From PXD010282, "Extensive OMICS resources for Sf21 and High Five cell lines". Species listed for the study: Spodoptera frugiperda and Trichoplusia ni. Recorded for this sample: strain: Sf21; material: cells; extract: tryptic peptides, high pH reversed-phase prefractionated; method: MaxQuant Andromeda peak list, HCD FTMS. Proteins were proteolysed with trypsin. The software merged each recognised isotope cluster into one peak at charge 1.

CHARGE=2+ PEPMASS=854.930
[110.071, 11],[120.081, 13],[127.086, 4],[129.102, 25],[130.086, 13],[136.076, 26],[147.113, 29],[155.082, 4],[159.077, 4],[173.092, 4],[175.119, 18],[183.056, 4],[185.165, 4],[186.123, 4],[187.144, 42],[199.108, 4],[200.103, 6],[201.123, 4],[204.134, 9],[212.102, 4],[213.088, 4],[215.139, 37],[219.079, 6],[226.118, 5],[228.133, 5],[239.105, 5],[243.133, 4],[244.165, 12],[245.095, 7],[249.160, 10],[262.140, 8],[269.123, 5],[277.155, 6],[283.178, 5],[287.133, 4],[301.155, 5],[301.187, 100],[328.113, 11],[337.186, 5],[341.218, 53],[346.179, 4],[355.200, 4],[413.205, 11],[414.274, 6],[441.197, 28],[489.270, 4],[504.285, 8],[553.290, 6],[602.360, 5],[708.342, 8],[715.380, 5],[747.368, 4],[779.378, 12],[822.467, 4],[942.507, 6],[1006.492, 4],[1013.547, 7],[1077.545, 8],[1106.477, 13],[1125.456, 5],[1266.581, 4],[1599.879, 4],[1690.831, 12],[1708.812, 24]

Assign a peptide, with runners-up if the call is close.
TLMSAQANLAGM[+15.9949]YPPK
Match confidence: very likely
Not ruled out: nothing close

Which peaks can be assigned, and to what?
341.218 y3; 187.144 a2; 215.139 b2; 147.113 y1; 136.076 immonium Y; 129.102 y1-H2O; 130.086 y1-NH3; 244.165 y2; 779.378 y7; 504.285 y4; 1077.545 y10; 708.342 y6; 1013.547 y10-CH4SO; 942.507 y9-CH4SO; 269.123 SAQ-H2O internal; 715.380 y7-CH4SO; 287.133 SAQ internal; 346.179 b3; 1006.492 y9

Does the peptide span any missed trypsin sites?
No, none.

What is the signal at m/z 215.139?
At m/z 215.139 the ion is b2, which denotes the first 2 residues (TL), charge 1+.